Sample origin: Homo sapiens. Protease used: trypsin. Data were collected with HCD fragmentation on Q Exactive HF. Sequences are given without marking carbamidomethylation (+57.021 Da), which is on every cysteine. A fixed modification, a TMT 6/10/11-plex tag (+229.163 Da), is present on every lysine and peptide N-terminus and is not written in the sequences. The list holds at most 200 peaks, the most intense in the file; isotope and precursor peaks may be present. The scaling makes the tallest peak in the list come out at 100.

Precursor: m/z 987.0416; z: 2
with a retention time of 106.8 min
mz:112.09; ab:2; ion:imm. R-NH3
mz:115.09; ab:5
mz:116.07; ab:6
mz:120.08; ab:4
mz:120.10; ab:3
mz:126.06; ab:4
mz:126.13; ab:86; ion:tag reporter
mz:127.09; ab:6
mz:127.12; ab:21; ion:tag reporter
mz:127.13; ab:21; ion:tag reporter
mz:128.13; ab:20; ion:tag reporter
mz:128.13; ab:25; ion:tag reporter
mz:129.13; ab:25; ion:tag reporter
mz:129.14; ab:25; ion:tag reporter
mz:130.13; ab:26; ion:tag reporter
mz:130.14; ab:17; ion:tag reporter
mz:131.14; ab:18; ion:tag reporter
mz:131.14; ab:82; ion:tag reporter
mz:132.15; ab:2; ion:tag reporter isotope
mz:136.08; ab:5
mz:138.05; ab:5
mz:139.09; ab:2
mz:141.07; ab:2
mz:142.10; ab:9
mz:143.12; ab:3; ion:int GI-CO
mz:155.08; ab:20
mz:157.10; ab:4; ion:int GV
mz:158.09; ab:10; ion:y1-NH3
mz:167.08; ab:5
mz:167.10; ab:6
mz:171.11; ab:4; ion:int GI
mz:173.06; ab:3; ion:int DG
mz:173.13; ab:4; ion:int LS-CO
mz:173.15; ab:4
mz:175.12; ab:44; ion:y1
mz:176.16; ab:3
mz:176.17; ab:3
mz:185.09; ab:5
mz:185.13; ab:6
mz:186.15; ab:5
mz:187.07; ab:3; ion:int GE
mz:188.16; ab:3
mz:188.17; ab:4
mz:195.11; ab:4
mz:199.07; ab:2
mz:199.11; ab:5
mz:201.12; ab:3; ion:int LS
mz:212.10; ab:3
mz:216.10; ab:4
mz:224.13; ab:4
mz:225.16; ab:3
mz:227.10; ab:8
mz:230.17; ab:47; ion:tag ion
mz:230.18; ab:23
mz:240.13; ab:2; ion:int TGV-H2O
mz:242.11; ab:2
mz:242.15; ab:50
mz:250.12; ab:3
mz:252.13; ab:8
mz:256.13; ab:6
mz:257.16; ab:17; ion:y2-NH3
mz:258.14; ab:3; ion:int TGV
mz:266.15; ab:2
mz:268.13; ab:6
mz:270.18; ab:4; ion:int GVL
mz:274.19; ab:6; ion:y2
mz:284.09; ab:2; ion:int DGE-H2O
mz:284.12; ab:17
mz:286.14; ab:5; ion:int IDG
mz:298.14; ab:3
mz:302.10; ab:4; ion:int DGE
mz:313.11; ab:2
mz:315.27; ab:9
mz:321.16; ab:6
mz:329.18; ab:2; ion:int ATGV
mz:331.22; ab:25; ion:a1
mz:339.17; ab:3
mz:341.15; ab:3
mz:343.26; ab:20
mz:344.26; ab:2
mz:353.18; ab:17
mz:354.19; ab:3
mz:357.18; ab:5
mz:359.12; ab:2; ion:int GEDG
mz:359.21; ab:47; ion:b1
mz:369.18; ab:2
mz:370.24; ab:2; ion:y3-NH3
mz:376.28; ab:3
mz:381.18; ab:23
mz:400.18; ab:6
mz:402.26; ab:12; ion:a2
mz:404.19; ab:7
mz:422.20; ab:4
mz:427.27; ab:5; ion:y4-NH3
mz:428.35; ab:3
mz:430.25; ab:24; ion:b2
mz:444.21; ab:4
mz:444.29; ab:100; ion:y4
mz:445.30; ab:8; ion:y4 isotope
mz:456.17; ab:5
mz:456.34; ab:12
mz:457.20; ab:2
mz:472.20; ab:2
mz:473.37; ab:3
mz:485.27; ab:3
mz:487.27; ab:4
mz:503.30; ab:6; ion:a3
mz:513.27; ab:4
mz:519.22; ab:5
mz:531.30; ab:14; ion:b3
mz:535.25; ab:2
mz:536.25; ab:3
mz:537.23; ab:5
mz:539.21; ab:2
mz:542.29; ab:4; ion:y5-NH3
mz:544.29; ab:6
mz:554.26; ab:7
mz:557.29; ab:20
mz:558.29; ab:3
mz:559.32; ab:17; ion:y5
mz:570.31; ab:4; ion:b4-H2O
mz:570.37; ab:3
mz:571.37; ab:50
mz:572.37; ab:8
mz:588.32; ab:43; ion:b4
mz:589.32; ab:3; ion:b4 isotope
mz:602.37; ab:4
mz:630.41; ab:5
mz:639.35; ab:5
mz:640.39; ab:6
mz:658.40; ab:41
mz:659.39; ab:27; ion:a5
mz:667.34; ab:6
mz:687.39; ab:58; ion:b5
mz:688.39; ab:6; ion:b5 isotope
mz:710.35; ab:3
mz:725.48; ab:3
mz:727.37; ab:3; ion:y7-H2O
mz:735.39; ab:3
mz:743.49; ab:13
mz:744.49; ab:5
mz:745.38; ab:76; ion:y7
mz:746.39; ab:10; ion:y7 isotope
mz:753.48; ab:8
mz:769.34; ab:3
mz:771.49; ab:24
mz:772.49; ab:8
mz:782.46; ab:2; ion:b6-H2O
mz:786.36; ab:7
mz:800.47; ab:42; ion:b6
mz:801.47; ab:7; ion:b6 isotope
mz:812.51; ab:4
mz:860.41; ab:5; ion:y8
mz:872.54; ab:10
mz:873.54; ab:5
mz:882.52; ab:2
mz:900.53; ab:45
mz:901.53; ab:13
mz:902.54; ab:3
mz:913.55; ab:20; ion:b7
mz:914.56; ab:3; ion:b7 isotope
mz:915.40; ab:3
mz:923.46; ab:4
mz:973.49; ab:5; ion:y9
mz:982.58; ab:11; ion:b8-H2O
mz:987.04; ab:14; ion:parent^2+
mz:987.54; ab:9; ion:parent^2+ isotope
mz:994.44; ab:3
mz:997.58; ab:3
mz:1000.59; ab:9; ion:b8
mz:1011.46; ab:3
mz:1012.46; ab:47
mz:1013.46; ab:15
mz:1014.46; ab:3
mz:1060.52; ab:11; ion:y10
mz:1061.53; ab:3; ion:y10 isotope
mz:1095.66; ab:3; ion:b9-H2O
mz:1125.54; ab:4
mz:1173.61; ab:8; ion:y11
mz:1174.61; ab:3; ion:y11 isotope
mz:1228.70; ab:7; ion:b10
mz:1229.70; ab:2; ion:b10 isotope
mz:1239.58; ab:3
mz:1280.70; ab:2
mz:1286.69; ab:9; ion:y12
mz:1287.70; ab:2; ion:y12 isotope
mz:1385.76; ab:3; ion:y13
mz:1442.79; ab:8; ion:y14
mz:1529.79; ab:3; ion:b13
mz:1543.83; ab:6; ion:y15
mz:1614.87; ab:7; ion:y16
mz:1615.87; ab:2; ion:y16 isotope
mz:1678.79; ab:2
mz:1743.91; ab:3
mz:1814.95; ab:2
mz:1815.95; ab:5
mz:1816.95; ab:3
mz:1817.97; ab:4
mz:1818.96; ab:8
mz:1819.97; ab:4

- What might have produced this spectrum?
  1) EATGVLLSIDGEDGIVR, almost certain, 99%